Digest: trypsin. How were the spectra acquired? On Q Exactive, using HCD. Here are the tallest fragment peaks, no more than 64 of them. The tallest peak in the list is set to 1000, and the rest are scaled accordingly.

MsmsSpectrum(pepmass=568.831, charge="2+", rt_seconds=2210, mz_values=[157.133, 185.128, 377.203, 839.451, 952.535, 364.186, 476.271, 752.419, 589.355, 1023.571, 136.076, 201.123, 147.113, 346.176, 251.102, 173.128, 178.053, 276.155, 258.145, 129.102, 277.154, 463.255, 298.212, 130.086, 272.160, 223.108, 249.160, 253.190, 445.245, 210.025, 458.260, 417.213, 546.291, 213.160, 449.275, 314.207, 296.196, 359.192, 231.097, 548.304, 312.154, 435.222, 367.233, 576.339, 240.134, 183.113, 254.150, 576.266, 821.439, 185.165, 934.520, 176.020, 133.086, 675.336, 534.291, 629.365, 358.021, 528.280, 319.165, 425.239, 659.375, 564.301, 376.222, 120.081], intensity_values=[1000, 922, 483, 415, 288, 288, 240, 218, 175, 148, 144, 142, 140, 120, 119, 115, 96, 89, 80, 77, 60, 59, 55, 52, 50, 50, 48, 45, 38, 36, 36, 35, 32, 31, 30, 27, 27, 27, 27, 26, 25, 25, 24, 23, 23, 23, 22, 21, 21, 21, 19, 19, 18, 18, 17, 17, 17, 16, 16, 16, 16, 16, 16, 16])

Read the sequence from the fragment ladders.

The uncharged mass of the precursor at m/z 568.831 (2+) is 1135.647 Da.

For the y series, read from the C-terminus and start from water plus a proton (19.018):
y1 147.113: +128.095 = K
y2 276.155: +129.042 = E
y3 377.203: +101.048 = T
y4 476.271: +99.068 = V
y5 589.355: +113.084 = L/I
y6 752.419: +163.064 = Y
y7 839.451: +87.032 = S
y8 952.535: +113.084 = L/I
y9 1023.571: +71.036 = A
Last y -> MH+ (whole peptide): 113.08 = L/I

Here is the b series, read from the N-terminus and starting from a proton (1.007):
b2 185.128: +184.121 = a gap that may be A + L/I (this step gives no order)
b3 298.212: +113.084 = L/I
b5 548.304: +250.092 = a gap that may be S + Y (this step gives no order)

We match the spectrum to LALSYLVTEK, calculated mass 1135.649 Da. The ladders do not distinguish L from I.

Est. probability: 99%
Fragment assignments: 129.102 = y1-H2O, 130.086 = y1-NH3, 136.076 = Y immonium, 147.113 = y1, 157.133 = a2, 173.128 = int. LS-CO, 183.113 = int. LS-H2O, 185.128 = b2, 185.165 = int. LV-CO, 201.123 = int. LS, 213.160 = int. LV, 223.108 = int. SY-CO, 231.097 = int. TE, 249.160 = int. YL-CO, 251.102 = int. SY, 254.150 = int. ALS-H2O, 258.145 = y2-H2O, 272.160 = int. ALS, 276.155 = y2, 277.154 = int. YL, 296.196 = int. LVT-H2O, 298.212 = b3, 314.207 = int. LVT, 346.176 = int. LSY-H2O, 359.192 = y3-H2O, 364.186 = int. LSY, 367.233 = b4-H2O, 376.222 = int. YLV, 377.203 = y3, 435.222 = int. ALSY, 458.260 = y4-H2O, 463.255 = int. SYLV, 476.271 = y4, 548.304 = b5, 589.355 = y5, 752.419 = y6, 821.439 = y7-H2O, 839.451 = y7, 934.520 = y8-H2O, 952.535 = y8, 1023.571 = y9